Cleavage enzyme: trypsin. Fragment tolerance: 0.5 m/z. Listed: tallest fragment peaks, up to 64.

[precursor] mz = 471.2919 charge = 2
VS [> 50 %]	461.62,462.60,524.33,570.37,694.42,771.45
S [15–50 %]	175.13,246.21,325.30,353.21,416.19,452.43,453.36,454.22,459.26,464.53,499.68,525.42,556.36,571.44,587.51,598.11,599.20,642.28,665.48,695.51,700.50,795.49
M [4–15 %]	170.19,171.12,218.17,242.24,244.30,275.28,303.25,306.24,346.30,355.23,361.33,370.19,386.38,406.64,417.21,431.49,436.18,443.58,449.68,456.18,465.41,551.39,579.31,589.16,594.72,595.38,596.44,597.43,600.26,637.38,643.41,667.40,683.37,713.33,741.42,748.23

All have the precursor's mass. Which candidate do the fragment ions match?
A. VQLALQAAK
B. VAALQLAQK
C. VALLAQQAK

B
Count of matched b and y ions: 4 for A, 13 for B and 7 for C.

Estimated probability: 0.99
Matched peaks:
mz,ion
171.12,b2
242.24,b3
275.28,y2
346.30,y3
355.23,b4
386.38,y7++
459.26,y4
462.60,precursor-H2O++
570.37,y5-NH3
571.44,y5-NH3 13C
587.51,y5
596.44,b6
667.40,b7
700.50,y6
771.45,y7
795.49,b8